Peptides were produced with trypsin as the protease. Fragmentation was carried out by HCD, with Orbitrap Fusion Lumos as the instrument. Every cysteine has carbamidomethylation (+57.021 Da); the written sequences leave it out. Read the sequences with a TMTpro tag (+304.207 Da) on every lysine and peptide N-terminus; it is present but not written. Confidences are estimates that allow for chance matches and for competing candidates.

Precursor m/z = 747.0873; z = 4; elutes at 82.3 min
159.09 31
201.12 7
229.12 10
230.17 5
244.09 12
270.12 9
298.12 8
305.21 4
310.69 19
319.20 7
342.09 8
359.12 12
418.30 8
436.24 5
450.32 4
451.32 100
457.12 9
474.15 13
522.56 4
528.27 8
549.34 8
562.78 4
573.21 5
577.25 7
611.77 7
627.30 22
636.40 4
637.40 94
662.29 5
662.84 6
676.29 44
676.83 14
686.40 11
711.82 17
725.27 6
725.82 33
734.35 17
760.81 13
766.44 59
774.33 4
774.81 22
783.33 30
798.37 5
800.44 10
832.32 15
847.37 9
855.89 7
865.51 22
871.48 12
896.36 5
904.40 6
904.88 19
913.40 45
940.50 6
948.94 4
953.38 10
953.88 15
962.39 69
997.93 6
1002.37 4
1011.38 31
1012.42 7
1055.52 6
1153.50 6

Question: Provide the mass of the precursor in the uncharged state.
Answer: M = (m/z − 1.00728) × 4 = 2984.320 Da.

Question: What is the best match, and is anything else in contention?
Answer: LMHNAS[Phospho]DS[Phospho]EVDQDDVVEWK
Certainty: confident

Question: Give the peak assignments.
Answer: 159.09 imm(W); 201.12 int EV-CO; 229.12 int EV; 244.09 int DQ; 305.21 intact tag; 310.69 y2-NH3++; 319.20 y2++; 359.12 int DQD; 418.30 b1; 436.24 b5++; 451.32 y1; 474.15 int DQDD; 528.27 b7-H3PO4++; 549.34 b2; 577.25 b7++; 611.77 b8-H3PO4++; 637.40 y2; 676.29 b9-H3PO4++; 686.40 b3; 725.27 b9++; 725.82 b10-H3PO4++; 766.44 y3; 774.81 b10++; 783.33 b11-H3PO4++; 800.44 b4; 832.32 b11++; 847.37 b12-H3PO4++; 865.51 y4; 871.48 b5; 896.36 b12++; 904.88 b13-H3PO4++; 940.50 b6-H3PO4; 962.39 b14-H3PO4++; 1002.37 b14-H2O++; 1011.38 b14++; 1055.52 b7-H3PO4; 1153.50 b7

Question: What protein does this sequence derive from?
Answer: Activity-dependent neuroprotector homeobox protein (ADNP, Q9H2P0), residues 948 to 966.

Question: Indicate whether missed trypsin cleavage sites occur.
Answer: There are none.

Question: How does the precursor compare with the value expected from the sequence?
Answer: m/z calculated: 747.0863. Resulting error: +1.3 ppm.

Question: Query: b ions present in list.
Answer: b1, b2, b3, b4, b5, b7, b9, b10, b11, b12 and b14.